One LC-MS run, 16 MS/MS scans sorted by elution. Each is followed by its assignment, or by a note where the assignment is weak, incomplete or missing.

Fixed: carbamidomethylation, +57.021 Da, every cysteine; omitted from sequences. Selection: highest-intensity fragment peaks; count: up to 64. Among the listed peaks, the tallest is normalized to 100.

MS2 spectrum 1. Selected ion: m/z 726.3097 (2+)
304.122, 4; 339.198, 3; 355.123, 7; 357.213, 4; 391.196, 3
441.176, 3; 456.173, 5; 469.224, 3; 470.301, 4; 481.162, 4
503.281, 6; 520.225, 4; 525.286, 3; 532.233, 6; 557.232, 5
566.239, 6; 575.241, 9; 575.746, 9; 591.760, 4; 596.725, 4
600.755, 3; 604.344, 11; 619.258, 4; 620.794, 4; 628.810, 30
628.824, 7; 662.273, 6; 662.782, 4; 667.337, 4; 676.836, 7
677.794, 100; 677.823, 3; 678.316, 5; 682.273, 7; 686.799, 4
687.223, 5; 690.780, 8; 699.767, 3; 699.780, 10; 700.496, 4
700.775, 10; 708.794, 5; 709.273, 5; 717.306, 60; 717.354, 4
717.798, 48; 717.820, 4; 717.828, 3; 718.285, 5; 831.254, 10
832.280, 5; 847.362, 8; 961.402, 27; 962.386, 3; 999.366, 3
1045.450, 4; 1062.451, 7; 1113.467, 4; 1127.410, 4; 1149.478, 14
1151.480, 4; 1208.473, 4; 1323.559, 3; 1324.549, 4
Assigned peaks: 503.281 = y4 | 847.362 = y6 +Y(+79.97)T | 961.402 = y7 +N | 1062.451 = y8 +T | 1149.478 = y9 +S | 575.241 = y9++ | 1323.559 = y11 +SS | 662.273 = y11++ | 566.239 = y9-H2O++ | 831.254 = b7-NH3 | 717.306 = p-H2O++ | 717.798 = p-NH3++ | 575.746 = y9++ isotope
Possible peptides: {"QSSSTNY(+79.97)TNELK": 0.99}
PTMs: phosphorylation on Y7
Bonds covered: 6 of 11
From protein: LIM domain and actin-binding protein 1 (LIMA1, Q9UHB6)
Protein positions: 281-292
Taxon: Homo sapiens

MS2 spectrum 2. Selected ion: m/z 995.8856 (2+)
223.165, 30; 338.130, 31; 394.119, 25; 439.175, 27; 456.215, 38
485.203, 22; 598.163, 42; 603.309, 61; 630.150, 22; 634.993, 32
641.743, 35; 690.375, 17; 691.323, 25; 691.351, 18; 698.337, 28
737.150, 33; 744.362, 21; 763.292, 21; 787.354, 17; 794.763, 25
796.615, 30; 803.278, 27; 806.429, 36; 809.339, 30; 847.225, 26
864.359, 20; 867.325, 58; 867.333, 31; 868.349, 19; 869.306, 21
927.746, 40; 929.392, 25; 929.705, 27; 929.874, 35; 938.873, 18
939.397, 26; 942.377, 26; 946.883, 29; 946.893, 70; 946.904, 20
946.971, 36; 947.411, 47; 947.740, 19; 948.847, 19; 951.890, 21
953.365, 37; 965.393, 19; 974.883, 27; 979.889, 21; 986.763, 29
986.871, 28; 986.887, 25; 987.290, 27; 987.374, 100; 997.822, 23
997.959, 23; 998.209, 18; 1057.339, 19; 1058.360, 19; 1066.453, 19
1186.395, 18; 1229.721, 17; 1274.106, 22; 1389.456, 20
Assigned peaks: 603.309 = y5 | 867.333 = y15++ | 456.215 = b4 | 787.354 = y7-H3PO4 | 867.325 = y7-H2O | 338.130 = b3-NH3 | 439.175 = b4-NH3 | 946.893 = p-H3PO4++ | 986.871 = p-H2O++ | 987.374 = p-NH3++
Possible peptides: {"QEPTSESSMEDS(+79.97)PTTER": 0.85, "anything else": 0.15}
PTMs: phosphorylation on S12
Bonds covered: 3 of 16
From protein: TATA-binding protein-associated factor 172 (BTAF1, O14981)
Protein positions: 84-100
Taxon: Homo sapiens

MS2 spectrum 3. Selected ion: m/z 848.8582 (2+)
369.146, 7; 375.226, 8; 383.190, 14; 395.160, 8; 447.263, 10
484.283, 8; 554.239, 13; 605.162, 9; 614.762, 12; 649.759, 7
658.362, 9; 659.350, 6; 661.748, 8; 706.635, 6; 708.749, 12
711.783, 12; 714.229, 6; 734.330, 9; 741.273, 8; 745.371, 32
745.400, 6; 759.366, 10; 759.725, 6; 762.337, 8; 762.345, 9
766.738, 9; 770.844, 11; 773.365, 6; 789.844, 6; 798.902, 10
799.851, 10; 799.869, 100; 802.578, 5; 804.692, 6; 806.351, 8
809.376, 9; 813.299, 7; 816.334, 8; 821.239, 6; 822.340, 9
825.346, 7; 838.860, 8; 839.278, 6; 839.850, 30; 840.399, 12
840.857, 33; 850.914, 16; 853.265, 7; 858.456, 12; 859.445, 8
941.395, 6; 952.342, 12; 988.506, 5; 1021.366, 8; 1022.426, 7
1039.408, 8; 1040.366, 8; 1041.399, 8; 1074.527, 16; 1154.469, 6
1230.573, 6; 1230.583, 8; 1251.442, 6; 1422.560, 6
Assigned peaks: 375.226 = y3 +VEK | 745.371 = y7 | 858.456 = y8 +L | 1074.527 = y10 +SE | 369.146 = b4 | 952.342 = b9 | 1251.442 = b12 +SPD | 661.748 = b13++ +A | 1230.583 = y12-H3PO4 | 605.162 = b6-H2O | 741.273 = b8-H3PO4 | 821.239 = b8-H2O | 941.395 = b10-H3PO4 | 1021.366 = b10-H2O | 799.869 = p-H3PO4++ | 839.850 = p-H2O++ | 383.190 = internal PDAV
Possible peptides: {"SSGHS(+79.97)SSELSPDAVEK": 0.45, "SSGHSS(+79.97)SELSPDAVEK": 0.35, "anything else": 0.20}
Positional isomers that this scan does not fully resolve.
From protein: Serine/arginine repetitive matrix protein 2 (SRRM2, Q9UQ35)
Protein positions: 1378-1393
Taxon: Homo sapiens

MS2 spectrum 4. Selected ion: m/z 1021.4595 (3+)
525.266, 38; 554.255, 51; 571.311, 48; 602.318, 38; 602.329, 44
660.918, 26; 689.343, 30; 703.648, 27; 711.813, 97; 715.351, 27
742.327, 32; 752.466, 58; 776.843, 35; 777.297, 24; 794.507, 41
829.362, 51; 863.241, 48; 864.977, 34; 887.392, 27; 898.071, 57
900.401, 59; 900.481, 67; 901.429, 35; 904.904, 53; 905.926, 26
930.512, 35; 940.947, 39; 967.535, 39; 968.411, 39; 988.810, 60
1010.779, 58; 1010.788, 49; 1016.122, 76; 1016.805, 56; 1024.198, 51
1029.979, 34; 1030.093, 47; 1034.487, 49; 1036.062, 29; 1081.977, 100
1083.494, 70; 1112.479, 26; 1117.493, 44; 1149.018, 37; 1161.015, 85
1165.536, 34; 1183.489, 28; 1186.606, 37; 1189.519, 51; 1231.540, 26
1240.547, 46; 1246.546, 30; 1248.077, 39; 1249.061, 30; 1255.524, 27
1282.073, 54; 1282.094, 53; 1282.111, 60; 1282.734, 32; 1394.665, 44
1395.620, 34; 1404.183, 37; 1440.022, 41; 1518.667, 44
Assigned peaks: 602.318 = y6 | 689.343 = y7 +S | 1183.489 = y13 | 711.813 = y16++ +PAA | 1081.977 = y23++ | 1117.493 = y24++ +A | 1161.015 = y25++ +S | 1189.519 = y26++ +G | 1246.546 = y27++ +N | 1282.073 = y28++ +A | 742.327 = b7 | 829.362 = b8 +S | 900.401 = b9 +A | 904.904 = b18++ | 988.810 = p-H3PO4+++
Possible peptides: {"EELQANGSAPAADKEEPAAAGS(+79.97)GAASPSAAEK": 0.55, "EELQANGSAPAADKEEPAAAGSGAAS(+79.97)PSAAEK": 0.35}
Positional isomers that this scan does not fully resolve.
From protein: Myristoylated alanine-rich C-kinase substrate (MARCKS, P29966)
Protein positions: 56-87
Taxon: Homo sapiens

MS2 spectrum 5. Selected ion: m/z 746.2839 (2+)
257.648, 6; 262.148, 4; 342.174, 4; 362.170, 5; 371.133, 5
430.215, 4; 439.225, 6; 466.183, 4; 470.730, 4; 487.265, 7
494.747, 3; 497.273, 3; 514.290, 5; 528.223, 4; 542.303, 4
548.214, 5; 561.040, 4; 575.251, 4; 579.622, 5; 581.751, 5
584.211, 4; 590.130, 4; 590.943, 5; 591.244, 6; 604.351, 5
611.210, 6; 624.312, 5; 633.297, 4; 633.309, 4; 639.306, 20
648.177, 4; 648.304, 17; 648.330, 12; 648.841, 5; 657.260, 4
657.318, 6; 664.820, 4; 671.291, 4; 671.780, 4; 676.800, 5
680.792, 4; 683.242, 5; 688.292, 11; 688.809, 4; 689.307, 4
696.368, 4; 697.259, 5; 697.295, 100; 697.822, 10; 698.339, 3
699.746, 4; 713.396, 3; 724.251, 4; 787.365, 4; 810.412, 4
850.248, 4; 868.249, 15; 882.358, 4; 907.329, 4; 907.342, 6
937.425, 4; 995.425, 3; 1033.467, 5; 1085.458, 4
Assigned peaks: 371.133 = y3 +S(+79.97)GK | 868.249 = y8 | 487.265 = b4 | 624.312 = b5 +H | 584.211 = y6-H3PO4 | 850.248 = y8-H2O | 907.329 = y9-H3PO4 | 697.295 = p-H3PO4++
Possible peptides: {"LMELHGEGSS(+79.97)S(+79.97)GK": 0.45, "LMELHGEGS(+79.97)SS(+79.97)GK": 0.35, "LMELHGEGS(+79.97)S(+79.97)SGK": 0.10}
Positional isomers that this scan does not fully resolve.
From protein: Small ribosomal subunit protein eS1 (RPS3A, P61247)
Protein positions: 228-240
Taxon: Homo sapiens

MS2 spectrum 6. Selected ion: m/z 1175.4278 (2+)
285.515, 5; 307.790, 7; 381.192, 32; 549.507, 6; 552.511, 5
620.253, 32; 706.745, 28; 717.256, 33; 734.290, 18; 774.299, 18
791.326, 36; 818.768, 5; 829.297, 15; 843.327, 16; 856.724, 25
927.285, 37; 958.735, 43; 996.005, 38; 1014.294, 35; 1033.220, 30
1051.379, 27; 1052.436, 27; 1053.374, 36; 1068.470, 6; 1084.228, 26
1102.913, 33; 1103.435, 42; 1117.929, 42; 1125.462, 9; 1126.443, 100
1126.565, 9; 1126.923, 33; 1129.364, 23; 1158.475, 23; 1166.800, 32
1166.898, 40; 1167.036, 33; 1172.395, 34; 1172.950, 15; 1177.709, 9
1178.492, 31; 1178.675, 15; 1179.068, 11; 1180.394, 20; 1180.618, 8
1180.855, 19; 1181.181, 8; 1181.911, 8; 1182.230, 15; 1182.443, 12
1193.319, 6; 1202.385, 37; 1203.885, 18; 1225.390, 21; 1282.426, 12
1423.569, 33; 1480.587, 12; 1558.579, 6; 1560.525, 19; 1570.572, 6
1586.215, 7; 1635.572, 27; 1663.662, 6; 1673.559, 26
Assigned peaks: 927.285 = y9 | 1014.294 = y10 +S | 1225.390 = y13 +PGG | 1282.426 = y14 +G | 1673.559 = y18 | 620.253 = b6 | 734.290 = b8 +GG | 791.326 = b9 +G | 1125.462 = b12 +NYG | 1423.569 = b16 | 1480.587 = b17 +G | 829.297 = y9-H3PO4 | 717.256 = b8-NH3 | 774.299 = b9-NH3 | 1051.379 = b11-NH3 | 1663.662 = b20-H3PO4 | 1126.443 = p-H3PO4++ | 1166.898 = p-NH3++
Possible peptides: {"NMGGPYGGGNYGPGGSGGS(+79.97)GGY(+79.97)GGR": 0.90}
PTMs: phosphorylation on S19 and phosphorylation on Y22
Bonds covered: 9 of 24
From protein: Heterogeneous nuclear ribonucleoproteins A2/B1 (HNRNPA2B1, P22626)
Protein positions: 326-350
Taxon: Homo sapiens

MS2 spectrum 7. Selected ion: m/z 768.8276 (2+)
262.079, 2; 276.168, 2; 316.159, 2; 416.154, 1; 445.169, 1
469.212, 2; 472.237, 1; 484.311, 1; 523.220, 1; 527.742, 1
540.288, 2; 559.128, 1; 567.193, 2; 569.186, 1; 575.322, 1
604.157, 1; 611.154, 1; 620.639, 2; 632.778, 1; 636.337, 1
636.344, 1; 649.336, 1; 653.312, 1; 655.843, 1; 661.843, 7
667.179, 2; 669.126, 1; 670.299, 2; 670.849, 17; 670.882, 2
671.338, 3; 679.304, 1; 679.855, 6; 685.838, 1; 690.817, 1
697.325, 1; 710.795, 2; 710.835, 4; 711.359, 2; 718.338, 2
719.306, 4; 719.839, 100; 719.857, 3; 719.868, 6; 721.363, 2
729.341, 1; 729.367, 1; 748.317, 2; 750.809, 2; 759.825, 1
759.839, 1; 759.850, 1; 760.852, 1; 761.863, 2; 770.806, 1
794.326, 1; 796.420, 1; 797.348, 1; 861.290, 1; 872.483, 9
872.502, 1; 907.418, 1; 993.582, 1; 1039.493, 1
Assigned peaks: 575.322 = y5 | 872.483 = y8 +PVT | 1039.493 = y9 +S(+79.97) | 861.290 = b7 | 316.159 = y3-NH3 | 636.337 = y12-H3PO4++ | 567.193 = b5-H3PO4 | 632.778 = b12-H3PO4++ | 719.839 = p-H3PO4++ | 759.825 = p-H2O++
Possible peptides: {"S(+79.97)RSSS(+79.97)PVTELASR": 0.70, "S(+79.97)RSS(+79.97)SPVTELASR": 0.05, "SRSS(+79.97)S(+79.97)PVTELASR": 0.05, "SRS(+79.97)SS(+79.97)PVTELASR": 0.05}
Positional isomers that this scan does not fully resolve.
From protein: Serine/arginine repetitive matrix protein 2 (SRRM2, Q9UQ35)
Protein positions: 1099-1111
Taxon: Homo sapiens

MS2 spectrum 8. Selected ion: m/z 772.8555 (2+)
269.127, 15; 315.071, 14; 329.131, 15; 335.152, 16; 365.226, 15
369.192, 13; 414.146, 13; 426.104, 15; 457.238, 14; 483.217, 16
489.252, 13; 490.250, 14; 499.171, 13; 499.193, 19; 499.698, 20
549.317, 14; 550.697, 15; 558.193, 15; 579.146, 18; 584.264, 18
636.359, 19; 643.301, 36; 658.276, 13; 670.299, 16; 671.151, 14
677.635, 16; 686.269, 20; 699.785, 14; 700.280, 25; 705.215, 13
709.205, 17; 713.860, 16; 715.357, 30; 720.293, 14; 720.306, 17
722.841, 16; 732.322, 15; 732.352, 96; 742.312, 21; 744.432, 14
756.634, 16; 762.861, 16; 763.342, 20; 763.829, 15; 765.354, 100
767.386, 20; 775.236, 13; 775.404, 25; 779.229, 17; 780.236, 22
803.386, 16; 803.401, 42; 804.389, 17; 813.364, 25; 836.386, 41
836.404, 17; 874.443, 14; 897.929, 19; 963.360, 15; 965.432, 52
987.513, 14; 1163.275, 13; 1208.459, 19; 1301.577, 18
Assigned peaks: 732.352 = y8 | 803.386 = y9 +A | 874.443 = y10 +A | 987.513 = y11 +I | 1301.577 = y13 +AY(+79.97) | 558.193 = b5 | 742.312 = b7 +IA | 813.364 = b8 +A
Possible peptides: {"SGVAY(+79.97)IAAPSGSAADK": 0.85, "anything else": 0.15}
PTMs: phosphorylation on Y5
Bonds covered: 5 of 15
From protein: Bifunctional purine biosynthesis protein ATIC (ATIC, P31939)
Protein positions: 554-569
Taxon: Homo sapiens

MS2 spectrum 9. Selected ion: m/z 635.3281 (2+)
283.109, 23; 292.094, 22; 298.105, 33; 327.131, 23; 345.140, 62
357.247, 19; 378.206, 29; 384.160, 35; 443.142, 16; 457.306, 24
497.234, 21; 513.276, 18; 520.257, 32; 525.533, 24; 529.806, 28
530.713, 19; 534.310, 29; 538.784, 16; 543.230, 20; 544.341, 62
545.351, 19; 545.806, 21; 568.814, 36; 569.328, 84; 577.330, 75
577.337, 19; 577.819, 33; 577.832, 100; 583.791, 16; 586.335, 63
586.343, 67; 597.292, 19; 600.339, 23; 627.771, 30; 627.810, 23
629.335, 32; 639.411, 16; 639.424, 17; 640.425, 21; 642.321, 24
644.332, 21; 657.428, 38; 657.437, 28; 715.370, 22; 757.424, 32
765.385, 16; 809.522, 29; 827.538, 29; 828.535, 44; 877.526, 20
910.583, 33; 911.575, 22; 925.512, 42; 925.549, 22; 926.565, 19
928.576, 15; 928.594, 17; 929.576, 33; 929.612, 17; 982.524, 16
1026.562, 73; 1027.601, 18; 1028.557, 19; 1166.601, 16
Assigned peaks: 642.321 = y5 | 378.206 = y6++ +L | 925.512 = y8 +GL | 1026.562 = y9 +T | 345.140 = b3 +NET | 544.341 = y5-H3PO4 | 657.428 = y6-H3PO4 | 827.538 = y8-H3PO4 | 928.576 = y9-H3PO4 | 327.131 = b3-H2O | 497.234 = b5-H2O | 586.335 = p-H3PO4++
Possible peptides: {"NETGLLSS(+79.97)IKK": 0.75, "NETGLLS(+79.97)SIKK": 0.25}
Positional isomers that this scan does not fully resolve.
From protein: CTD small phosphatase-like protein 2 (CTDSPL2, Q05D32)
Protein positions: 44-54
Taxon: Homo sapiens

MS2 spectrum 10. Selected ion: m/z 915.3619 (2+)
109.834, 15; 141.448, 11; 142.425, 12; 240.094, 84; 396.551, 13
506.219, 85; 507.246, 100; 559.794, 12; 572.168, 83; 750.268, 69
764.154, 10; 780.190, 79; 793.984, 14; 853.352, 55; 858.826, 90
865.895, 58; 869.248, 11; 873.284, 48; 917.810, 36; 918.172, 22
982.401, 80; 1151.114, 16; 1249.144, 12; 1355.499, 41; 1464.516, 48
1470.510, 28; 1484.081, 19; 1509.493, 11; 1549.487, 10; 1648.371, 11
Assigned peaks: 506.219 = y4 | 853.352 = y7 +FEA | 982.401 = y8 +E | 858.826 = y13++
Possible peptides: {"LY(+79.97)AQEYEFEADEDK": 0.50, "LYAQEY(+79.97)EFEADEDK": 0.35}
Positional isomers that this scan does not fully resolve.
From protein: Proline-rich protein 12 (PRR12, Q9ULL5)
Protein positions: 1094-1107
Taxon: Homo sapiens

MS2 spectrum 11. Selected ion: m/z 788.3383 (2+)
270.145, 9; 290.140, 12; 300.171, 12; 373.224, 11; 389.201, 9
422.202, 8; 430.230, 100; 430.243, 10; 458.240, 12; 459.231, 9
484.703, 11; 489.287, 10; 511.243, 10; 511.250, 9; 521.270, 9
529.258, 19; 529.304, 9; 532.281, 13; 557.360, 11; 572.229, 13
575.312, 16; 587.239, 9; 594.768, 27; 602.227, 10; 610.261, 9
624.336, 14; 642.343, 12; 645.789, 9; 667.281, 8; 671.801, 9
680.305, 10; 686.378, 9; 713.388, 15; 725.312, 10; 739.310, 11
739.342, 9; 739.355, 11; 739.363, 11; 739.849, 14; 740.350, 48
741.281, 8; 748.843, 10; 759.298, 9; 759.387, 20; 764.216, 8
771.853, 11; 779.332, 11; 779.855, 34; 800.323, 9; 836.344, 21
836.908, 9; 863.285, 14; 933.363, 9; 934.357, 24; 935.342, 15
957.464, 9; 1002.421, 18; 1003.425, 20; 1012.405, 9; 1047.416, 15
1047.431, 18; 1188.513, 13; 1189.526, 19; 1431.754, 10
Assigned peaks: 863.285 = y6 | 1047.416 = y8 +IA | 529.258 = b6 | 642.343 = b7 +I | 713.388 = b8 +A | 836.344 = y7-H3PO4 | 511.250 = b6-H2O | 624.336 = b7-H2O | 739.355 = p-H3PO4++ | 779.332 = p-H2O++
Possible peptides: {"AGGIETIANEYS(+79.97)DR": 0.55, "AGGIETIANEY(+79.97)SDR": 0.05, "anything else": 0.40}
Positional isomers that this scan does not fully resolve.

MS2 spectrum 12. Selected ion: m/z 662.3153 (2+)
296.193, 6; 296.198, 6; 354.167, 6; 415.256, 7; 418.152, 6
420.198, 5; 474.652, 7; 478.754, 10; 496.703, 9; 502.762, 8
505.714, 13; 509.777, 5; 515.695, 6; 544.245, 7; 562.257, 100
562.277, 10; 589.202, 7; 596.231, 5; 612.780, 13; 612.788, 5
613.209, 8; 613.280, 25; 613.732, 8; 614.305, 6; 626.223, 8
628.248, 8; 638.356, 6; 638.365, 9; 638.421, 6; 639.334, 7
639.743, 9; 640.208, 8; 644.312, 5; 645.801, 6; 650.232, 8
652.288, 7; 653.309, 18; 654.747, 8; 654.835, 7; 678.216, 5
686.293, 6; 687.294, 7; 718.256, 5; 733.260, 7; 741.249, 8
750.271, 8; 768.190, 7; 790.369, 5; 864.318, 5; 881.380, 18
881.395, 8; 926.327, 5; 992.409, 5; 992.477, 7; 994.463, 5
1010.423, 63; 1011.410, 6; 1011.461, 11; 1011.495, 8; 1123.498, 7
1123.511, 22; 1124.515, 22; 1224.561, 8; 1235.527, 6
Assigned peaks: 638.356 = y5 | 881.380 = y6 +Y(+79.97) | 1010.423 = y7 +E | 505.714 = y7++ | 1123.511 = y8 +I | 562.257 = y8++ | 1224.561 = y9 +T | 612.780 = y9++ | 992.409 = y7-H2O | 496.703 = y7-H2O++ | 296.198 = b3-H2O | 653.309 = p-H2O++ | 1124.515 = y8 isotope
Possible peptides: {"VTIEY(+79.97)YSQLK": 0.95}
PTMs: phosphorylation on Y5
Bonds covered: 5 of 9
From protein: 4-trimethylaminobutyraldehyde dehydrogenase (ALDH9A1, P49189)
Protein positions: 472-481
Taxon: Homo sapiens

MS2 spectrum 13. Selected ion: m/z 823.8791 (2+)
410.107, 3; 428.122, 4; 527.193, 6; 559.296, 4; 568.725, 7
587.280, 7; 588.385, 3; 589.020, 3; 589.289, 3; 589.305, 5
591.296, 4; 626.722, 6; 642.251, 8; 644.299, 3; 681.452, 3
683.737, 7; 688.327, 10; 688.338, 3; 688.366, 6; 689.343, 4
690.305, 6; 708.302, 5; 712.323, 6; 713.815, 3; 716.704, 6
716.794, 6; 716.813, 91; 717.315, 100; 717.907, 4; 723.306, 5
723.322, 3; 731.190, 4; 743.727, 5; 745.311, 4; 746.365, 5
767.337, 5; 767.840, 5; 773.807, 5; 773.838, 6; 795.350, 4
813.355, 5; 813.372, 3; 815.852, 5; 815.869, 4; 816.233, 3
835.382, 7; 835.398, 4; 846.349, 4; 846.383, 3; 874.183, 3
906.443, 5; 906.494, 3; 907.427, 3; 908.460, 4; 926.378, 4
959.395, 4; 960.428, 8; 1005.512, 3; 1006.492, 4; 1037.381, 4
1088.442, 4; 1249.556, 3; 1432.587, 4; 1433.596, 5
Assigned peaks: 587.280 = y5 | 688.327 = y6 +T | 835.398 = y7 +F | 906.443 = y8 +A | 1005.512 = y9 +V | 716.813 = y12++ +PSY(+79.97) | 767.337 = y13++ +T | 642.251 = b5 | 708.302 = y12-NH3++ | 723.306 = b6-H2O | 428.122 = internal PSY(+79.97) | 527.193 = internal PSY(+79.97)V | 717.315 = y12++ isotope | 767.840 = y13++ isotope
Possible peptides: {"ITPSY(+79.97)VAFTPEGER": 0.98}
PTMs: phosphorylation on Y5
Bonds covered: 7 of 13
From protein: Endoplasmic reticulum chaperone BiP (HSPA5, P11021)
Protein positions: 61-74
Taxon: Homo sapiens

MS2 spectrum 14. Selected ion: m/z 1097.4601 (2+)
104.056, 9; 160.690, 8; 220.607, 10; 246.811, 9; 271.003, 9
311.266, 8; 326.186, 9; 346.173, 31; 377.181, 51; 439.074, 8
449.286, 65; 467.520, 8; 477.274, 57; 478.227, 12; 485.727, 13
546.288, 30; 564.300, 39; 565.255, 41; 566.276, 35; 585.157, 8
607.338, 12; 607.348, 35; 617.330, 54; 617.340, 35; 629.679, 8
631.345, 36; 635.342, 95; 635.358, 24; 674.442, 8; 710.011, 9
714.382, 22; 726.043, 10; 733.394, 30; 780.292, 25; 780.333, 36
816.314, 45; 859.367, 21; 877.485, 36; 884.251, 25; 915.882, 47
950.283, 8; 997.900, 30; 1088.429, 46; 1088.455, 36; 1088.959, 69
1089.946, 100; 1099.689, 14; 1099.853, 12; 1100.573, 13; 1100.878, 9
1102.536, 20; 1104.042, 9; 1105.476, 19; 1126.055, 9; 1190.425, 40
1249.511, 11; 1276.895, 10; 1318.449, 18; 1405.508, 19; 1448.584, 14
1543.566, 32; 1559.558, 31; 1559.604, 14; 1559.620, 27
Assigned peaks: 377.181 = y3 +DSR | 478.227 = y4 +T | 565.255 = y5 +S | 859.367 = y7 +MY | 1318.449 = y10 +EY(+79.97)S | 1405.508 = y11 +S | 1559.558 = y13 +PG | 780.292 = y13++ | 915.882 = y16++ +LSA | 477.274 = b4 | 564.300 = b5 +S | 635.342 = b6 +A | 346.173 = b3-H2O | 546.288 = b5-H2O | 617.330 = b6-H2O | 714.382 = b7-H2O | 1448.584 = b13-H2O | 607.348 = a6 | 1088.455 = p-H2O++ | 1088.959 = p-NH3++
Possible peptides: {"LSYLSAPGSEY(+79.97)SMYSTDSR": 0.80, "LSYLSAPGSEYS(+79.97)MYSTDSR": 0.15}
Positional isomers that this scan does not fully resolve.
From protein: Tight junction protein 1 (TJP1, Q07157)
Protein positions: 820-838
Taxon: Homo sapiens

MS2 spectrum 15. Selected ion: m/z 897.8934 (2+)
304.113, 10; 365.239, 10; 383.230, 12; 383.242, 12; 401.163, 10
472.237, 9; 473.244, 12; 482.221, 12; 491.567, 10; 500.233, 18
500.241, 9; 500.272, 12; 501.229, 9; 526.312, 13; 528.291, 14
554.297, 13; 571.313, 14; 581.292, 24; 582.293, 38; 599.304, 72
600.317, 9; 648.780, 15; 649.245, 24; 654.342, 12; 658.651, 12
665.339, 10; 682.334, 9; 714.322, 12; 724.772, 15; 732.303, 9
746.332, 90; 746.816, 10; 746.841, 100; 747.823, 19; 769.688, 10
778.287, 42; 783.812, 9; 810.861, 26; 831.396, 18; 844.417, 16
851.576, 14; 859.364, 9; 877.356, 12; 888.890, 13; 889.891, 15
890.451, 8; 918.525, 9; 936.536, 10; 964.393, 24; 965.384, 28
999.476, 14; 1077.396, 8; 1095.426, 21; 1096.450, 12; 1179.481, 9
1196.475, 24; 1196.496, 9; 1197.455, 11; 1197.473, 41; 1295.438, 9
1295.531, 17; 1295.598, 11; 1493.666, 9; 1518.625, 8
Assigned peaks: 649.245 = y4 | 778.287 = y5 +E | 877.356 = y6 +V | 964.393 = y7 +S | 1095.426 = y8 +M | 1196.475 = y9 +T | 1295.531 = y10 +V | 746.332 = y12++ +PV | 810.861 = y13++ +E | 304.113 = b3 +SSE | 401.163 = b4 +P | 500.233 = b5 +V | 599.304 = b6 +V | 831.396 = b8 +TM | 1077.396 = y8-H2O | 482.221 = b5-H2O | 581.292 = b6-H2O | 682.334 = b7-H2O | 999.476 = b10-H2O | 472.237 = a5 | 571.313 = a6 | 888.890 = p-H2O++
Possible peptides: {"SSEPVVTMSVEY(+79.97)QMK": 0.99}
PTMs: phosphorylation on Y12
Bonds covered: 10 of 14
From protein: Protein SON (SON, P18583)
Protein positions: 259-273
Taxon: Homo sapiens

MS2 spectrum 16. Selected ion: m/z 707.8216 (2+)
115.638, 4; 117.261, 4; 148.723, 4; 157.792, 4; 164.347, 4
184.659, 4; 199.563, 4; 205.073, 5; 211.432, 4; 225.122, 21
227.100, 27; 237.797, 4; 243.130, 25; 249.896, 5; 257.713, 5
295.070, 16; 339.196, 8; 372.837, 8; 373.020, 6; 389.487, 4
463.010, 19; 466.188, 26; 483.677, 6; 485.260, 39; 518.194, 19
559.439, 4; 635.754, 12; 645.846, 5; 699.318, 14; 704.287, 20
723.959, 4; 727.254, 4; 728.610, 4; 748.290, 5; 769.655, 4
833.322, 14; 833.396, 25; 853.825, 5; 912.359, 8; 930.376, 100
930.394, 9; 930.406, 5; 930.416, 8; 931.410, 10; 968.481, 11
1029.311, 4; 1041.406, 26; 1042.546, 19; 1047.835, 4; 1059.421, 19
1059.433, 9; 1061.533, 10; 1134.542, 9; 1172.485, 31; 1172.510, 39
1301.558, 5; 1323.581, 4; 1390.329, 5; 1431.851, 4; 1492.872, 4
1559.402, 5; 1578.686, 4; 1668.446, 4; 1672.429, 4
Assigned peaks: 518.194 = y4 | 704.287 = y5 +W | 833.322 = y6 +E | 930.376 = y7 +P | 1059.421 = y8 +E | 1172.510 = y9 +I | 1301.558 = y10 +E | 243.130 = b2 +LE | 485.260 = b4 +IE | 968.481 = b8 | 912.359 = y7-H2O | 1041.406 = y8-H2O | 225.122 = b2-H2O | 699.318 = p-NH3++ | 727.254 = internal PEWAY(+79.97)
Possible peptides: {"LEIEPEWAY(+79.97)GK": 0.99}
PTMs: phosphorylation on Y9
Bonds covered: 8 of 10
From protein: Peptidyl-prolyl cis-trans isomerase FKBP3 (FKBP3, Q00688)
Protein positions: 190-200
Taxon: Homo sapiens

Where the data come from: The sample derives from Homo sapiens. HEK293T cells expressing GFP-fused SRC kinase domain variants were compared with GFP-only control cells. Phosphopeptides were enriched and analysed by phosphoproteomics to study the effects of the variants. The enzyme used for digestion was trypsin.